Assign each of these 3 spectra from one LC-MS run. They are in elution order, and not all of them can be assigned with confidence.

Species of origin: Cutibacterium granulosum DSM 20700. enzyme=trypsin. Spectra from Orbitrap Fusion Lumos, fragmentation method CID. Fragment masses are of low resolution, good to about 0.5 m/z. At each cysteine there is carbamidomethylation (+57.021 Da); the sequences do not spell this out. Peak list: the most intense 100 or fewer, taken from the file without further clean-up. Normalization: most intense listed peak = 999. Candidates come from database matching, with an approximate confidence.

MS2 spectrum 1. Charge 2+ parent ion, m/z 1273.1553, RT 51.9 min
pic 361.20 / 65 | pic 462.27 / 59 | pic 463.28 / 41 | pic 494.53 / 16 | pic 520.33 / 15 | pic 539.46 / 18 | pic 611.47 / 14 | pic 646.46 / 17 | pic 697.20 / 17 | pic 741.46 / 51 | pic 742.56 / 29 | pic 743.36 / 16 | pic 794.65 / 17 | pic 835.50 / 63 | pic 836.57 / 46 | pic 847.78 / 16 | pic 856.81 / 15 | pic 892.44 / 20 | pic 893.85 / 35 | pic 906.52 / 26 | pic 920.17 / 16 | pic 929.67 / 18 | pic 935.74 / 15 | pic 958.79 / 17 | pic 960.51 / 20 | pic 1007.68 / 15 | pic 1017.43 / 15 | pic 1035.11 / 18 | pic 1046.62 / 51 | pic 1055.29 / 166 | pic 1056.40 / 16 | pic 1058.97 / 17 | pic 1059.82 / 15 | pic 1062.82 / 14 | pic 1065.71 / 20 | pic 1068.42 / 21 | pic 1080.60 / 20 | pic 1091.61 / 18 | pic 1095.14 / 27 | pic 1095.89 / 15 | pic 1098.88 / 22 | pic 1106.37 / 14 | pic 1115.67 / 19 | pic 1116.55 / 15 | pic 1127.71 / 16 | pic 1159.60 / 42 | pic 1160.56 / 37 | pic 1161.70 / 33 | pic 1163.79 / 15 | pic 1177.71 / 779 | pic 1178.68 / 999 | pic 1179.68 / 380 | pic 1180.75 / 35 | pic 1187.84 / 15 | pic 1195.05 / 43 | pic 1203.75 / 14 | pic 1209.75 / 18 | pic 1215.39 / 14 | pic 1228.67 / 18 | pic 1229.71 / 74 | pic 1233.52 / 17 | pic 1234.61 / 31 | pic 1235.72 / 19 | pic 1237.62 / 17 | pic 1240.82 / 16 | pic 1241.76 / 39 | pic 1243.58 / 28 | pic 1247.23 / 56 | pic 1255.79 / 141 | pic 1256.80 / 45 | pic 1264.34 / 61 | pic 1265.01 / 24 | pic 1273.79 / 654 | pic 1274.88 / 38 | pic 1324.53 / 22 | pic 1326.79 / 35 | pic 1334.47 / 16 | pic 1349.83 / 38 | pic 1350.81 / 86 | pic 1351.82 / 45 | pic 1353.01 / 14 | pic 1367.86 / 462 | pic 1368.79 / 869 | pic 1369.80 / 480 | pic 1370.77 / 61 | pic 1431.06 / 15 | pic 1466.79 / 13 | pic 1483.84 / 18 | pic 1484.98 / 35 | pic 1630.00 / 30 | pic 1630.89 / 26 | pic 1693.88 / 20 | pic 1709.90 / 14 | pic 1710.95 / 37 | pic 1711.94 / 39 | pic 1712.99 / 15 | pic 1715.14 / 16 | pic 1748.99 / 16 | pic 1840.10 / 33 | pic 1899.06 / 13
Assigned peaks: none made
Peptide call: unknown

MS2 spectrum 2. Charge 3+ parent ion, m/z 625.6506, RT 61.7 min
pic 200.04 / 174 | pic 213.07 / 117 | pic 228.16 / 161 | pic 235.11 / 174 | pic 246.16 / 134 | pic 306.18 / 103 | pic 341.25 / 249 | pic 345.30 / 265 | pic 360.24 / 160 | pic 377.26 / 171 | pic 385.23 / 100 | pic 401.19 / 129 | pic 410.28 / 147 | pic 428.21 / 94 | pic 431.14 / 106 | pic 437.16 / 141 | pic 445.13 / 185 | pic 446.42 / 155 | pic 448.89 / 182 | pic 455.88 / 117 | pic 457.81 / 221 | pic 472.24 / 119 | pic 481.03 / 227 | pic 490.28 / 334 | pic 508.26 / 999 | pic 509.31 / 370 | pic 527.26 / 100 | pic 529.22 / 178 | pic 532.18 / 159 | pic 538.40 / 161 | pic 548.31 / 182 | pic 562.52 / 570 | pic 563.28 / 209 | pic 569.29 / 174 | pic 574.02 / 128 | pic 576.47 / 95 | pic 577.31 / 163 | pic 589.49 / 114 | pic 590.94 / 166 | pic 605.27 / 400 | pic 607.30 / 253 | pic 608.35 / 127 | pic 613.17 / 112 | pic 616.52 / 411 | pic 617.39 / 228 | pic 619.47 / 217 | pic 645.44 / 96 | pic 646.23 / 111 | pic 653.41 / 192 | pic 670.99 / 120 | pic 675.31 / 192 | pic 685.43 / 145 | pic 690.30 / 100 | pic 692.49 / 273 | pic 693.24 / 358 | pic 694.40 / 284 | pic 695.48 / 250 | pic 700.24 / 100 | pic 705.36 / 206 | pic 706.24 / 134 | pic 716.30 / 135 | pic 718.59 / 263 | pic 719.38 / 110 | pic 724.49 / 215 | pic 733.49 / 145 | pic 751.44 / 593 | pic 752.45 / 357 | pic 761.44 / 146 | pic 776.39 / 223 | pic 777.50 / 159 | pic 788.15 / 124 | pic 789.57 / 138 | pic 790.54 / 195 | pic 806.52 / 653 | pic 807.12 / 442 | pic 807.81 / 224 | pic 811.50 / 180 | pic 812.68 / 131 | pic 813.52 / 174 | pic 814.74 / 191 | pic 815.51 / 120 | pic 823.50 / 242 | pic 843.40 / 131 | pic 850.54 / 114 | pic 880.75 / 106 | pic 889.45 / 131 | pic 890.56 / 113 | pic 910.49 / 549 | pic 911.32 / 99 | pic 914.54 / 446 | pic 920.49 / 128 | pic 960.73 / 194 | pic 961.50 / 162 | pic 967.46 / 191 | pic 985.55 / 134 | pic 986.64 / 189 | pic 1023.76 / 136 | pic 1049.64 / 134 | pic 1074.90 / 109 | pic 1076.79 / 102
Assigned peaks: none made
Peptide call: unassigned

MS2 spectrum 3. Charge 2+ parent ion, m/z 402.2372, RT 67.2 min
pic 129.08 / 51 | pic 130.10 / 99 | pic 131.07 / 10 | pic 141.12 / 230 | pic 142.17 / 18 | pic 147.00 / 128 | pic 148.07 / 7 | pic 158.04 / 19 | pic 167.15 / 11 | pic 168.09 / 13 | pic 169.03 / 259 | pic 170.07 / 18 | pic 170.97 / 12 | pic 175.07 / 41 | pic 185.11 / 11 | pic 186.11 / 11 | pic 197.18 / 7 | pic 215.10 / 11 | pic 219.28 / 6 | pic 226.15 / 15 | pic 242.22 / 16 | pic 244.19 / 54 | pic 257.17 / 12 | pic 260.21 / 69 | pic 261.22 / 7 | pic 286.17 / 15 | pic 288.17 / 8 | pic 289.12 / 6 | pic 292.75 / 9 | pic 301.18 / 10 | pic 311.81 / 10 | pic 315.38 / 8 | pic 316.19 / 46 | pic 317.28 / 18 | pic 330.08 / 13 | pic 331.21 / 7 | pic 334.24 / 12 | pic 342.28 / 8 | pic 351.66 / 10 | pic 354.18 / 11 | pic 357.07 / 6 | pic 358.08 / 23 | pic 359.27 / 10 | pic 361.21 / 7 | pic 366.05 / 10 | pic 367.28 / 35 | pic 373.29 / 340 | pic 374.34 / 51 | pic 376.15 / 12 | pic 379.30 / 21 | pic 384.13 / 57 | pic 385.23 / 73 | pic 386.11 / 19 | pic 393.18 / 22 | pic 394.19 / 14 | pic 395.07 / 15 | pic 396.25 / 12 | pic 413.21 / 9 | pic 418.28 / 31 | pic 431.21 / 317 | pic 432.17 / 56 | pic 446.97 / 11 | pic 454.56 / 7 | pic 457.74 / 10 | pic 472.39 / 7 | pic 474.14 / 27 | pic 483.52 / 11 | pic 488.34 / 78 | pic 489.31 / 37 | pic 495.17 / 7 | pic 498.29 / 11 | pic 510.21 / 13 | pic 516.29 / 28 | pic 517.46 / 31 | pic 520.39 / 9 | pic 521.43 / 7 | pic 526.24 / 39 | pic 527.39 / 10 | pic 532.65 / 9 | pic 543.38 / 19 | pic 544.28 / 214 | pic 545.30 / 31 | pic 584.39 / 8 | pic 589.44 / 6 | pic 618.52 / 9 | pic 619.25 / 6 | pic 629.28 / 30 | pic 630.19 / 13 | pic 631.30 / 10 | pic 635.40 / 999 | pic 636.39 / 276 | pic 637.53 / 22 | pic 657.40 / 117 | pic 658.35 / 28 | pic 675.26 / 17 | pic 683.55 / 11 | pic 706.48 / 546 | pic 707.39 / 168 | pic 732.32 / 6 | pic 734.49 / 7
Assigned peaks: none made
Peptide call: no confident match